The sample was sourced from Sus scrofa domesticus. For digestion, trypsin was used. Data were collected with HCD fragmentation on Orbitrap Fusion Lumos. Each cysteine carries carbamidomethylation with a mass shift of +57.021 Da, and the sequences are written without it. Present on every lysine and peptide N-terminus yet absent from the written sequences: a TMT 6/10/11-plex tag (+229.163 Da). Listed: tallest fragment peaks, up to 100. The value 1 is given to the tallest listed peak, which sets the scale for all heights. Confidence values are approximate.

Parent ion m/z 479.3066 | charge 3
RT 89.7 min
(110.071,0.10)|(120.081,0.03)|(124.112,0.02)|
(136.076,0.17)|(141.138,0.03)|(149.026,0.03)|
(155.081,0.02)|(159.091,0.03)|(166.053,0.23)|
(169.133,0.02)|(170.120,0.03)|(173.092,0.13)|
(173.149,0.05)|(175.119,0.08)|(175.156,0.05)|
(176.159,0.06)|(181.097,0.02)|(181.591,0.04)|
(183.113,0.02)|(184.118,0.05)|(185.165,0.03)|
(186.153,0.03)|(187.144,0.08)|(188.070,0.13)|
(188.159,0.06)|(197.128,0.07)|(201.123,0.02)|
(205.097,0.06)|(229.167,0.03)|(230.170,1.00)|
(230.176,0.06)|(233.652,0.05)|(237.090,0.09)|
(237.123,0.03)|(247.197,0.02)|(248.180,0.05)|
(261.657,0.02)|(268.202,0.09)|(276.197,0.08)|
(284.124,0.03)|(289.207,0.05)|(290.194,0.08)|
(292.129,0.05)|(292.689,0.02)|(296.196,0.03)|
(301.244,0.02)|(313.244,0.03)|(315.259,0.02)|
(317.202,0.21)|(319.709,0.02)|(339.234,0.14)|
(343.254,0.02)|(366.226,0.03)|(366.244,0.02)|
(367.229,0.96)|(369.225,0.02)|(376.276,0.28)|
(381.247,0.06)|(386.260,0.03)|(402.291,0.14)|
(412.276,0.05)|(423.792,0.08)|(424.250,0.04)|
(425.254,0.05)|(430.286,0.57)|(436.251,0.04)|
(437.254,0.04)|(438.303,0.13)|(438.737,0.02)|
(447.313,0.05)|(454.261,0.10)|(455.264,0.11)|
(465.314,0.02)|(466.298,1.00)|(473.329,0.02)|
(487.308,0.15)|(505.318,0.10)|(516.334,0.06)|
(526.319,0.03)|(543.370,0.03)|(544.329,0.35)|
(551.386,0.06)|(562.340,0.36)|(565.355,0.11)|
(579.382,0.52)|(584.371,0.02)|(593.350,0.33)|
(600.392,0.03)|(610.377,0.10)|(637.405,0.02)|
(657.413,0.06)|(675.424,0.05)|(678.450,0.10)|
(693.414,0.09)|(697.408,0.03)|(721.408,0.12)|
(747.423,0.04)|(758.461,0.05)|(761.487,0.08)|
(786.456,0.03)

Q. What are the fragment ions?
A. y1 at 376.276; y2 at 505.318; y3 at 562.340; y4 at 675.424; y5 at 758.461; b1 at 367.229; b1++ at 184.118; b2 at 466.298; b2++ at 233.652; b3 at 579.382; b3++ at 290.194; b4 at 678.450; b5 at 761.487; b5++ at 381.247; y2-H2O at 487.308; y3-H2O at 544.329; y4-H2O at 657.413; a1 at 339.234; a2 at 438.303; a3 at 551.386; internal T[-18.0106]L-CO at 169.133; internal VT[-18.0106] at 183.113; internal T[-18.0106]L at 197.128; internal LVT[-18.0106] at 296.196; imm(H) at 110.071; whole tag at 230.170

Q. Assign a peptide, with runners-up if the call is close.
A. HVLVT[-18.0106]LGEK
Est. probability: 0.90

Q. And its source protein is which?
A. Myosin light polypeptide 6 (MYL6, P60662), residues 111 to 119 (shared; other genes: 2).

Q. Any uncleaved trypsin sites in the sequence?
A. Zero.

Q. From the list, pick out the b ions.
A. b1, b2, b3, b4 and b5.